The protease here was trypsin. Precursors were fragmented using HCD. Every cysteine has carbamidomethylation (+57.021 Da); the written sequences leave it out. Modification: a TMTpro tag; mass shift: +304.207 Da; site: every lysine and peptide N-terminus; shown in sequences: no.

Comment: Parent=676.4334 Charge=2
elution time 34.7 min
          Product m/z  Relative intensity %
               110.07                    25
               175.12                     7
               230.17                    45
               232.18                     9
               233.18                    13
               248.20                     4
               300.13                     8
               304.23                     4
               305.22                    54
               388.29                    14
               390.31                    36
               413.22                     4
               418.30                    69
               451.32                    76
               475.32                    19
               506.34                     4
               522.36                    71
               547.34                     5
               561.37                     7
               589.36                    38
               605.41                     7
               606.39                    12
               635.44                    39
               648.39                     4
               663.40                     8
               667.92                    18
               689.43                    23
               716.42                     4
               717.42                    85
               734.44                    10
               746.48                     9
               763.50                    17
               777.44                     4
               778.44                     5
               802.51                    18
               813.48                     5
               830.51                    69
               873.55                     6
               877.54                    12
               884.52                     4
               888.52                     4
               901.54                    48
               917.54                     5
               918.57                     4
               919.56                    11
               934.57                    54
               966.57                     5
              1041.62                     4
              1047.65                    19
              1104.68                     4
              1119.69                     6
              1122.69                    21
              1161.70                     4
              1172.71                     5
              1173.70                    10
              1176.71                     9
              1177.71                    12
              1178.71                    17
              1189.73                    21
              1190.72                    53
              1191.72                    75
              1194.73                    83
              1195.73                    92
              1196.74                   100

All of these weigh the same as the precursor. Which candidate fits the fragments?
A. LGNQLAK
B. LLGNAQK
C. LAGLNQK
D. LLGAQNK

Answer: A

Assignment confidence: 99%
Ions assigned:
m/z 300.13: internal GNQ
m/z 305.22: tag ion
m/z 390.31: a1
m/z 413.22: internal GNQL
m/z 418.30: b1
m/z 451.32: y1
m/z 475.32: b2
m/z 522.36: y2
m/z 561.37: a3
m/z 589.36: b3
m/z 635.44: y3
m/z 667.92: prec-NH3²⁺
m/z 689.43: a4
m/z 717.42: b4
m/z 746.48: y4-NH3
m/z 763.50: y4
m/z 802.51: a5
m/z 813.48: b5-NH3
m/z 830.51: b5
m/z 873.55: a6
m/z 877.54: y5
m/z 884.52: b6-NH3
m/z 901.54: b6
m/z 917.54: y6-NH3
m/z 934.57: y6